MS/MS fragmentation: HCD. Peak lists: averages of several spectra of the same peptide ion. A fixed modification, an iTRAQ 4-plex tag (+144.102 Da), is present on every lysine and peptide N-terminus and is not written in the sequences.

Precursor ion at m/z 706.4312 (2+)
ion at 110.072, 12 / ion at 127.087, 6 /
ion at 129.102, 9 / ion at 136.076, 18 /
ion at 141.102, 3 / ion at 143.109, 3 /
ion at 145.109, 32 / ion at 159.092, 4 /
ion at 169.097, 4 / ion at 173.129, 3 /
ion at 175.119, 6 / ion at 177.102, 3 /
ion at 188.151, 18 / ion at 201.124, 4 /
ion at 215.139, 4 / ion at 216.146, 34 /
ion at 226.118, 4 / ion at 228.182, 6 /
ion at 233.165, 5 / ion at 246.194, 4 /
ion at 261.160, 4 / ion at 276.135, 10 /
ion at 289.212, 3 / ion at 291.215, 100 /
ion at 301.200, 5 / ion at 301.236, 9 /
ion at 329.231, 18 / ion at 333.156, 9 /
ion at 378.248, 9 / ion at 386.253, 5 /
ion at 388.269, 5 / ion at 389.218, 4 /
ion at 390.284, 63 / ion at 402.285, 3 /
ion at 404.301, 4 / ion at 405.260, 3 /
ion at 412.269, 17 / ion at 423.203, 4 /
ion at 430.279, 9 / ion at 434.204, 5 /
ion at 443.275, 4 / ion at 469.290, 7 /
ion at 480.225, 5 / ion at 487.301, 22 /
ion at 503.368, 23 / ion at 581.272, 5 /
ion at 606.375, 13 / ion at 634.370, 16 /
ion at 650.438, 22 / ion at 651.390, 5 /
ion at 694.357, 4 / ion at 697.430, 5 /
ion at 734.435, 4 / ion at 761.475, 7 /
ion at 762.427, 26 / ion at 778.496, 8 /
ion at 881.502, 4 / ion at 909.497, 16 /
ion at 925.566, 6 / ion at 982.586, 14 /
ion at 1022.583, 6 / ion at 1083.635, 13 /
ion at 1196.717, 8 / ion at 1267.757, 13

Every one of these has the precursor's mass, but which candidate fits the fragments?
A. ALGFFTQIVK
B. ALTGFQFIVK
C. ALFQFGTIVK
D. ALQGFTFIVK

It is B, ALTGFQFIVK.

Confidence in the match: almost certain
Fragment matches:
  145.109 intact tag
  188.151 a(1)
  215.139 internal LT
  216.146 b(1)
  233.165 internal FI-CO
  261.160 internal FI
  276.135 internal FQ
  291.215 y(1)
  301.236 a(2)
  329.231 b(2)
  333.156 internal GFQ
  389.218 internal QFI
  390.284 y(2)
  402.285 a(3)
  412.269 b(3)-H2O
  423.203 internal FQF
  430.279 b(3)
  434.204 internal TGFQ
  469.290 b(4)-H2O
  480.225 internal GFQF
  487.301 b(4)
  503.368 y(3)
  606.375 a(5)
  634.370 b(5)
  650.438 y(4)
  697.430 precursor-H2O++
  734.435 a(6)
  761.475 y(5)-NH3
  762.427 b(6)
  778.496 y(5)
  881.502 a(7)
  909.497 b(7)
  925.566 y(6)
  982.586 y(7)
  1022.583 b(8)
  1083.635 y(8)
  1196.717 y(9)